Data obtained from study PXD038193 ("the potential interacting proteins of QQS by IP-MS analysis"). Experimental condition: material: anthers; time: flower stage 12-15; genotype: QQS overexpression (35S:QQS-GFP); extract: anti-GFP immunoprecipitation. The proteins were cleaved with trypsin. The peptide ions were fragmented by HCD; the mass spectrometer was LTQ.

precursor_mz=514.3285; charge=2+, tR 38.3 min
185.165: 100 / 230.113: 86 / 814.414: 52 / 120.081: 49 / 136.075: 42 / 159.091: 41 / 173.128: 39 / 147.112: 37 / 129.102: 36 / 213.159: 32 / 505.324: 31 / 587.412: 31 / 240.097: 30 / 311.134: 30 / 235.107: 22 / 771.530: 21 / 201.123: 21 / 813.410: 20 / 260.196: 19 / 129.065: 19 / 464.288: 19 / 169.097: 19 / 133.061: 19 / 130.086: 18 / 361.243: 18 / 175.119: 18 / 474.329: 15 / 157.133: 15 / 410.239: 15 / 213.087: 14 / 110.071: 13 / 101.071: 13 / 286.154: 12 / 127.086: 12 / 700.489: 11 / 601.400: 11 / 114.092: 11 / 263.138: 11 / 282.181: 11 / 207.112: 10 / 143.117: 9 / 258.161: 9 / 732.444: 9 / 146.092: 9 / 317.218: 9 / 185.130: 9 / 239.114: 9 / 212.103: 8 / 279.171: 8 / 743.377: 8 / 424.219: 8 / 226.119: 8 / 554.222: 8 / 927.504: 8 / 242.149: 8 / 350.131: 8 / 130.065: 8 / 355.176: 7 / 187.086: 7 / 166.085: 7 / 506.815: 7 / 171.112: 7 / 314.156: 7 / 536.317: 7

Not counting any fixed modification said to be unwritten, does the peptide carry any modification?
No, none to report.

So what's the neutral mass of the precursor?
(m/z − 1.00728) × 2 = 1026.642 Da.

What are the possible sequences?
QQAILLTLK (secure)

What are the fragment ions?
147.112,y(1)
129.102,y(1)-H2O
505.324,precursor-H2O(2+)
587.412,y(5)
240.097,b(2)-NH3
311.134,b(3)-NH3
771.530,y(7)
260.196,y(2)
130.086,y(1)-NH3
361.243,y(3)
474.329,y(4)
101.071,a(1)
700.489,y(6)
239.114,b(2)-H2O
424.219,b(4)-NH3
536.317,b(5)-H2O

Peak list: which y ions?
y1, y2, y3, y4, y5, y6 and y7.

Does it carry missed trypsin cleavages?
No site was missed.

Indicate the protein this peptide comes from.
AUGMIN subunit 3 (AUG3, Q0WQE7), residues 292 to 300 (other genes whose proteins hold it: 3).

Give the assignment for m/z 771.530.
The ion at m/z 771.530 is y(7), corresponding to the last 7 residues (AILLTLK), charge 1+.